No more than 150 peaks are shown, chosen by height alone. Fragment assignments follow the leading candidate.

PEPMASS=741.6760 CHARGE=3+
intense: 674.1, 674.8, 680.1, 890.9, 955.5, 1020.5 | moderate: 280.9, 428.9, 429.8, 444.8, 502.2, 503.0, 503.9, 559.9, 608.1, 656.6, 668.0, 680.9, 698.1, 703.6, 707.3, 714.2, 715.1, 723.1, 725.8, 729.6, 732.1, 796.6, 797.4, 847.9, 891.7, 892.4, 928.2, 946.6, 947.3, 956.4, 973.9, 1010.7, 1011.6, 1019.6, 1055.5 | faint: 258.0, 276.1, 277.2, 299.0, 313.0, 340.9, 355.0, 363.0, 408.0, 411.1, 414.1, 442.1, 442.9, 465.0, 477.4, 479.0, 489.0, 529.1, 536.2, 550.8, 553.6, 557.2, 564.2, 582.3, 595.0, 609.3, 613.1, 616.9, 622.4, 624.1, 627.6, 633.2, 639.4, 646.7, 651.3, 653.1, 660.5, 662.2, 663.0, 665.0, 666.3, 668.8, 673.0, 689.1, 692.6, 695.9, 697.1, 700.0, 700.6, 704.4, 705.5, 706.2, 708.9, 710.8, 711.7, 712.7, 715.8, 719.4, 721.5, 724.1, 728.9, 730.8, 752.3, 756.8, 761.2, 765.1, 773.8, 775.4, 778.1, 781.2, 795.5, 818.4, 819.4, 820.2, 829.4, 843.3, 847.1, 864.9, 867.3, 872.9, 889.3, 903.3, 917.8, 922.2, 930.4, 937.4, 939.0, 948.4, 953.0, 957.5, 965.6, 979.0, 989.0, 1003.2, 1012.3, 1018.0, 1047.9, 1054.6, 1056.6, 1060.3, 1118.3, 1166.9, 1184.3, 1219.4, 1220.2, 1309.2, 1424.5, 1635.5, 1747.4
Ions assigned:
y2: 276.1
b4: 442.1
y7++: 444.8
y8++: 502.2
b5: 529.1
y11++: 674.1
y12++: 732.1
b7: 761.2
b14++: 796.6
y13++: 797.4
y14++: 847.9
y15++: 891.7
y16++: 955.5
y17++: 1019.6
y18++: 1055.5
Peptide matches: {"LAQESTMDTENDKQQ(+0.98)LNEK": 0.35, "LAQESTMDTENDKQ(+0.98)QLNEK": 0.30, "LAQESTMDTENDKQQLN(+0.98)EK": 0.20}
Observed mass: 2222.006 Da

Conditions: enzyme=trypsin. Precursors were fragmented using CID. Fragment masses are of low resolution, good to about 0.5 m/z.